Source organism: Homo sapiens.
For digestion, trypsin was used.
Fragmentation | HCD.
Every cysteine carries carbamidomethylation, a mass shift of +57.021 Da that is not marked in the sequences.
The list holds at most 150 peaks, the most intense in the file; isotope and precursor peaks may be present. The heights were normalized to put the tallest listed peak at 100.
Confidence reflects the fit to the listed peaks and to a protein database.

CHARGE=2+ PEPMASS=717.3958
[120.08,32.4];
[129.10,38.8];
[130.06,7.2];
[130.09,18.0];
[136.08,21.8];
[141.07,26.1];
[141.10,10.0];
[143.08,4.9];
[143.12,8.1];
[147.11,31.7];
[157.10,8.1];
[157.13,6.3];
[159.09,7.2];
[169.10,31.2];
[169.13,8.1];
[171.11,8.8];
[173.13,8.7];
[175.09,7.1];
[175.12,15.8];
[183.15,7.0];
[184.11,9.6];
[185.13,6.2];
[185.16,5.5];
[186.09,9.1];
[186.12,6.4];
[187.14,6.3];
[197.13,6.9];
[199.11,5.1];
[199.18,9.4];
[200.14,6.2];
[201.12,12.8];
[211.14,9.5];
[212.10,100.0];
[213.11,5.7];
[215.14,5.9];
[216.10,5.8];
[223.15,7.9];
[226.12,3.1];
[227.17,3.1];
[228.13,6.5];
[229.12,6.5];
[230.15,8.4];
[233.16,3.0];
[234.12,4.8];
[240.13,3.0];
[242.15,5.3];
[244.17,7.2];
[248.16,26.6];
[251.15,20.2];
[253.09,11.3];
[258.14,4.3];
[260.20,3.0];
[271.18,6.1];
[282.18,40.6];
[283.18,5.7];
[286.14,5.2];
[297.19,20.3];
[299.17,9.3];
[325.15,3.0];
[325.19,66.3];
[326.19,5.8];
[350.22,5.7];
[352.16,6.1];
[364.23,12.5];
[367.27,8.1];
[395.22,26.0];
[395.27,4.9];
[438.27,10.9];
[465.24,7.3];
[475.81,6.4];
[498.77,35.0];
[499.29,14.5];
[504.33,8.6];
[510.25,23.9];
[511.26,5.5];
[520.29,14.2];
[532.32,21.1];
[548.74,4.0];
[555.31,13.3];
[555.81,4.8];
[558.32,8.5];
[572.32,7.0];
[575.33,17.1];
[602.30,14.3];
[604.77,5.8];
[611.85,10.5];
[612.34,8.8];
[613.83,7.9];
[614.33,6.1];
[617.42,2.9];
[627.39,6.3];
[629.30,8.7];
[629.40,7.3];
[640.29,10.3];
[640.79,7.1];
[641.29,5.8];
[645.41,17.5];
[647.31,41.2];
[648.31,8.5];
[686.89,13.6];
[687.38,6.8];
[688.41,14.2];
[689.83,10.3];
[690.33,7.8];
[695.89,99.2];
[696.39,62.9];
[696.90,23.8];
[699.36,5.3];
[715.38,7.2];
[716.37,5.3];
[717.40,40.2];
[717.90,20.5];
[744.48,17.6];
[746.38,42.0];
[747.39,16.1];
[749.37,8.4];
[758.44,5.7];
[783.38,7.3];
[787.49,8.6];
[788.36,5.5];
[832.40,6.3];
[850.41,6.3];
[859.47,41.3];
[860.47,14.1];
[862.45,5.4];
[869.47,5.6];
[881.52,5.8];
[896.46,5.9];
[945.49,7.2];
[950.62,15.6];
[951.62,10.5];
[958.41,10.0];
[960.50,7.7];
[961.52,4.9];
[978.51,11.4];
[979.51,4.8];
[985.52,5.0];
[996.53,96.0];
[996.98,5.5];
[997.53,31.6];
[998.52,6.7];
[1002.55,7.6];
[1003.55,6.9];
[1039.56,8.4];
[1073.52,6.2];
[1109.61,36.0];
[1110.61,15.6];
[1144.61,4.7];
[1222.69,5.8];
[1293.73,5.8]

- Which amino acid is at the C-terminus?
  The residue is lysine (K).

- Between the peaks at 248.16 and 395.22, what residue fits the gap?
  Taking the difference yields 147.06, in agreement with phenylalanine (F), residue mass 147.07.

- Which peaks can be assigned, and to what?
    212.10 b2
  996.53 y8
  325.19 b3
  746.38 y6
  859.47 y7
  647.31 y5
  717.40 precursor++
  129.10 y1-H2O
  1109.61 y9
  120.08 imm F
  147.11 y1
  997.53 y8 13C
  248.16 y2
  141.07 b1
  395.22 y3
  510.25 y4
  717.90 precursor++ 13C
  297.19 a3
  251.15 internal LH
  130.09 y1-NH3
  575.33 b5
  747.39 y6 13C
  1110.61 y9 13C
  688.41 b6
  520.29 b9++
  860.47 y7 13C
  555.31 y9++
  364.23 internal LLH
  978.51 y8-H2O
  253.09 internal HD
  438.27 b4
  611.85 y10++
  184.11 a2
  199.18 internal LL-CO
  629.30 y5-H2O
  787.49 b7
  648.31 y5 13C
  230.15 y2-H2O
  1039.56 b9
  223.15 internal LH-CO
  465.24 internal LVHD
  998.52 y8 13C2
  157.13 internal AL-CO
  185.13 internal AL
  352.16 internal VHD
  1293.73 y11
  326.19 b3 13C
  1222.69 y10
  350.22 internal HLV
  213.11 b2 13C
  979.51 y8-H2O 13C
  555.81 y9++ 13C
  227.17 internal LL

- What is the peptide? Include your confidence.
  (carb)-PALLHLVHDFTK (99%)

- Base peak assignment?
  The identity of the m/z 212.10 peak is b2: the first 2 residues (PA), charge 1+.

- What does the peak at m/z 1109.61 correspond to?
  The signal at m/z 1109.61 is annotated y9: the last 9 residues (LHLVHDFTK), charge 1+.

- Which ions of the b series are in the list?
  b1, b2, b3, b4, b5, b6, b7 and b9.

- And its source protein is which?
  Solute carrier family 12 member 2 (SLC12A2, P55011), residues 802 to 813.